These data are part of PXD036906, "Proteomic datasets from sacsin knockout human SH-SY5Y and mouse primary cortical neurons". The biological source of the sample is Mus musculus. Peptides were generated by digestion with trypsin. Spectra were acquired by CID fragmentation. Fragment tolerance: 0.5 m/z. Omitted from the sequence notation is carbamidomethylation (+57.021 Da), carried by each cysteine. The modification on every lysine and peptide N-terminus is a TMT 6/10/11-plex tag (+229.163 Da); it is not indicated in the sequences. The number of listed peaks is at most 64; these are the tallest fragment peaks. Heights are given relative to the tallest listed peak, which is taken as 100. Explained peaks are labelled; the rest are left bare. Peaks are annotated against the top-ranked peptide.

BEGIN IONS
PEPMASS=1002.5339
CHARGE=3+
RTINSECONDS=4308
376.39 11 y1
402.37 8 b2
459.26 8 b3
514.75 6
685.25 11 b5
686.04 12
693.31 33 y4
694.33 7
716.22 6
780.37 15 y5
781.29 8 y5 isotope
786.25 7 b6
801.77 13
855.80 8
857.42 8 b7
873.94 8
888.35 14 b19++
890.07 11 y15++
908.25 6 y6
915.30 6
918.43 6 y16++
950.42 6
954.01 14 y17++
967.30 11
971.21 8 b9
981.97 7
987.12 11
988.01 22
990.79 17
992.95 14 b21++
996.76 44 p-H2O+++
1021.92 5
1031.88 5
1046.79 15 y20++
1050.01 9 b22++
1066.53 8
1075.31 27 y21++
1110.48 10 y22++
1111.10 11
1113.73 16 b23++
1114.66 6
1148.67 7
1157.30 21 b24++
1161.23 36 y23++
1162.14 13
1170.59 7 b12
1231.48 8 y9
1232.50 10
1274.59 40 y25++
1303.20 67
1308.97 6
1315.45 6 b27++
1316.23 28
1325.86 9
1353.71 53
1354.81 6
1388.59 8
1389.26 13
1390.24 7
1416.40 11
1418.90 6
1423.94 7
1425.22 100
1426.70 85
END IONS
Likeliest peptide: ATGPETAGGGAAGGGGGYRPIIQSPGYK
P(correct): 99%
PTMs: only the fixed ones; Formula: C126[13C]8H211N35[15N]2O41; Matched intensity: 41%; Bond coverage: 16 of 27; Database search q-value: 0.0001; Observed mass: 3004.580 Da; Residues the ladder does not order: A1-T2, P4-E5, G10-A11, G14-R19, P20-I21, P25-Y27